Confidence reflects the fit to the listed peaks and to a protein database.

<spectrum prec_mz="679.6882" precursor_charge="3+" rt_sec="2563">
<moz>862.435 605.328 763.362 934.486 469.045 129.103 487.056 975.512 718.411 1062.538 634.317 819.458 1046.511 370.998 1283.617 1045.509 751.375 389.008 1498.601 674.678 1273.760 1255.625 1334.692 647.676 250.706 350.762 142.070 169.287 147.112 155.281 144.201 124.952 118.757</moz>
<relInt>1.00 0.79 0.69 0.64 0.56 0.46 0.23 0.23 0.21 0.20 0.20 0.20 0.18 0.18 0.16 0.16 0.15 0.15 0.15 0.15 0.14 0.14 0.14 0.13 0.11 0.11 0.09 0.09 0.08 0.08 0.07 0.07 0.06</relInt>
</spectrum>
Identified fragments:
y1: 147.112
y6: 605.328
y7: 718.411
y8: 819.458
y9: 934.486
y10: 1062.538
b6: 634.317
b7: 763.362
b8: 862.435
b9: 975.512
y1-H2O: 129.103
y10-NH3: 1045.509
y10-NH3 13C: 1046.511
Proposed peptides: {"KASFEAEVIQDTIGDTGKK": "99%"}
Molecular formula: C88H145N23O32
Precursor mass error: +0.1 ppm
Cleavages seen: 9 of 18
From protein: Storkhead-box protein 1 (STOX1, Q6ZVD7)
Organism: Homo sapiens
Measured neutral mass: 2036.043 Da
Stretches of unproven order: K1-A6, G14-K18

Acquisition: The material is from Homo sapiens. Proteins were subjected to digestion with trypsin. Fragmented by HCD.